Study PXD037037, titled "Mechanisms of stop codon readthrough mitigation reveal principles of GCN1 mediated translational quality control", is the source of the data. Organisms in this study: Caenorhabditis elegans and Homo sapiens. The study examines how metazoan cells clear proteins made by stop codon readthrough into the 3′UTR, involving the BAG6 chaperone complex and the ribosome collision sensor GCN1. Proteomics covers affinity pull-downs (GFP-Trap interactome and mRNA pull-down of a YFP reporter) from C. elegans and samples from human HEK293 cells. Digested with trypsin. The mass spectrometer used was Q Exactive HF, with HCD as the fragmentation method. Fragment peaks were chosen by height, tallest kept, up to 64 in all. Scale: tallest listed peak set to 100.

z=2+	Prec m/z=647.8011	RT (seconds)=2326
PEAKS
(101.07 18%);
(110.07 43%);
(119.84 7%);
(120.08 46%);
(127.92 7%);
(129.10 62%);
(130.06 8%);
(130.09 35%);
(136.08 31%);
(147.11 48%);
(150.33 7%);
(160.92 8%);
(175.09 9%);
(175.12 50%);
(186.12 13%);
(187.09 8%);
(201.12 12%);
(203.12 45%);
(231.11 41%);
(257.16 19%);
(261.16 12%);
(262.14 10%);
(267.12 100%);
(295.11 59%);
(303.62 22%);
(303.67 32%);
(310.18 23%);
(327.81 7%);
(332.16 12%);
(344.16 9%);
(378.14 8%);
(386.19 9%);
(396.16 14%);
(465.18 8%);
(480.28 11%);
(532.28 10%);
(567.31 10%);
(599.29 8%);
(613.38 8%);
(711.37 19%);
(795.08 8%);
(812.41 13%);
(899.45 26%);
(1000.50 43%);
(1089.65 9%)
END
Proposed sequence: M[Oxidation]FTSTGSSGLYK (confidence 0.99)
Mods: oxidation on M1
Molecular formula: C56H87N13O20S
Mass error: -2.7 ppm
Explained intensity: 61%
Protein: Ubiquitin-associated domain-containing protein 2 (UBAC2, Q8NBM4)
Protein positions: 1-12
Organism: Homo sapiens
Observed mass: 1293.588 Da
Fragment ions: y1 at 147.11, y2 at 310.18, y4 at 480.28, y5 at 567.31, y7 at 711.37, y8 at 812.41, y9 at 899.45, y10 at 1000.50, b2 at 295.11, b3 at 396.16, y1-H2O at 129.10, y1-NH3 at 130.09, b2-CH4SO at 231.11, b3-CH4SO at 332.16, b3-H2O at 378.14, b4-H2O at 465.18, a2 at 267.12, immonium F at 120.08, immonium Y at 136.08